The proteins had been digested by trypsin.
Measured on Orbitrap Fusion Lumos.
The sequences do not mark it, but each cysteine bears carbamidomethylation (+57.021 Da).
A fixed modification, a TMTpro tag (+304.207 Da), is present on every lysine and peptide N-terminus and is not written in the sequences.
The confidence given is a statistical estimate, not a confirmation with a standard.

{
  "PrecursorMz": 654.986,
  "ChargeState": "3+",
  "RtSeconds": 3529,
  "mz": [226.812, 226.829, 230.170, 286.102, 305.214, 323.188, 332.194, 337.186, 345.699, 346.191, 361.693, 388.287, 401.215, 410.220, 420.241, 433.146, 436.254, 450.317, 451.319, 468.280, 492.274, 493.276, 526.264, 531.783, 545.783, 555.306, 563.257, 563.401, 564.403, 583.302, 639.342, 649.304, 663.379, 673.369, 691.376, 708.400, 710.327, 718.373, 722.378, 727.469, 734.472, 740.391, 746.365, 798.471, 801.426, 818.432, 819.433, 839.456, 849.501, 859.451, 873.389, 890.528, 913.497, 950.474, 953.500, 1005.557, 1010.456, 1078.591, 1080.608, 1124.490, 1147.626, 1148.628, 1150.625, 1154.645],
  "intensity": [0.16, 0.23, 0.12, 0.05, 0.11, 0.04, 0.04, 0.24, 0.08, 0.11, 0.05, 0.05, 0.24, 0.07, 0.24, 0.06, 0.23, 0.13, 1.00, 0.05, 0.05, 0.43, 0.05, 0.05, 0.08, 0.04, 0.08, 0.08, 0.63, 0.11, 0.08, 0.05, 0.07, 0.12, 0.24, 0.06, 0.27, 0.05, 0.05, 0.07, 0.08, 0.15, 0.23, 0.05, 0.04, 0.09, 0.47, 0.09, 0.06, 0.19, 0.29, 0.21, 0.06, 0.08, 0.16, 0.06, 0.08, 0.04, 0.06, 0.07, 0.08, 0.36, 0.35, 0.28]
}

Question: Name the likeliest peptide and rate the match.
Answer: YNGTVNHYFLCDR (prob. 0.99)

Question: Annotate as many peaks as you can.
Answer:
y4+: 563.257
y5+: 710.327
y6+: 873.389
y7+: 1010.456
y8+: 1124.490
b1+: 468.280
b3+: 639.342
b4+: 740.391
b5+: 839.456
b6+: 953.500
b7++: 545.783
y3-NH3+: 433.146
b4-H2O+: 722.378
precursor-NH3+++: 649.304
cleaved tag: 305.214

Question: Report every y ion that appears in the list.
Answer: y4, y5, y6, y7 and y8.

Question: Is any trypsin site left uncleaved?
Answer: Zero.

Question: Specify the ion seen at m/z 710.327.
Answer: m/z 710.327 is labelled y5+, which refers to the last 5 residues (FLCDR), charge 1+.